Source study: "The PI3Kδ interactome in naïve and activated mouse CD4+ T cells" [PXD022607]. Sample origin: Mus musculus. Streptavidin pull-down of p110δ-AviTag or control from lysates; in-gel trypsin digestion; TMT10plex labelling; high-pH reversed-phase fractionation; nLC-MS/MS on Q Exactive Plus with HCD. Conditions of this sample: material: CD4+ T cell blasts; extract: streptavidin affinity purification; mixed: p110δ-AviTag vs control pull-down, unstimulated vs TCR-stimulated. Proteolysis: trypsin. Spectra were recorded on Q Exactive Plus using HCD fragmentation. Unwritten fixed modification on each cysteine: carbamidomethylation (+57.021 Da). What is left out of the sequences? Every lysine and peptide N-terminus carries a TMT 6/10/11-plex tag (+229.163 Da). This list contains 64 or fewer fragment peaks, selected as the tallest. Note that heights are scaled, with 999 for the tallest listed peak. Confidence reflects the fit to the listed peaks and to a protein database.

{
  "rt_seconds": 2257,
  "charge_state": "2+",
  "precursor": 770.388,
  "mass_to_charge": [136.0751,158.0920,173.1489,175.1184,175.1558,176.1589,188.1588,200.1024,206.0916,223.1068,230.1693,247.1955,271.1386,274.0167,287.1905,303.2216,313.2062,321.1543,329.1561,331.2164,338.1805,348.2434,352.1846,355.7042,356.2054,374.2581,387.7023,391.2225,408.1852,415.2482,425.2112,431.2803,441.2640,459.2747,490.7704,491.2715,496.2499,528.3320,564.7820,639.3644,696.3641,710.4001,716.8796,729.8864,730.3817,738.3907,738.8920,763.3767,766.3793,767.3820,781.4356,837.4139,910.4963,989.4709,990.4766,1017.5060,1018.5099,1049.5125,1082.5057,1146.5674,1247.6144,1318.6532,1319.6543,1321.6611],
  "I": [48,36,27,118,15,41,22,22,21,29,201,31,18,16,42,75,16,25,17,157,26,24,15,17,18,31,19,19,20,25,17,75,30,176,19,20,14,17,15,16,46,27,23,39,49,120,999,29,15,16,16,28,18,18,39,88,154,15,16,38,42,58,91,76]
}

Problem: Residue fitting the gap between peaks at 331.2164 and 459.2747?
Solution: The match is glutamine (Q): gap 128.0583, residue mass 128.0586.

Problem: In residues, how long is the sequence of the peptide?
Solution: Residue count: 12.

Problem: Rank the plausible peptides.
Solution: TQPM[+15.9949]AAQAASYR (confidence 0.99)

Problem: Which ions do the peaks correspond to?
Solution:
175.1184  y1
338.1805  y2
425.2112  y3
496.2499  y4
766.3793  y7
837.4139  y8
331.2164  b1
459.2747  b2
158.0920  y1-NH3
321.1543  y2-NH3
408.1852  y3-NH3
1017.5060  y10-CH4SO
441.2640  b2-H2O
639.3644  b4-CH4SO
710.4001  b5-CH4SO
781.4356  b6-CH4SO
303.2216  a1
431.2803  a2
528.3320  a3
738.3907  prec-CH4SO²⁺
271.1386  int AAQ
136.0751  immonium Y
230.1693  intact tag

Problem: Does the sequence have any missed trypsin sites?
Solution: There are none.

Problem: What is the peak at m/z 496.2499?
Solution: The peak at m/z 496.2499 is the ion y4, which here means the last 4 residues (ASYR), charge 1+.

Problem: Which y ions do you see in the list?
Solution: y1, y2, y3, y4, y7 and y8.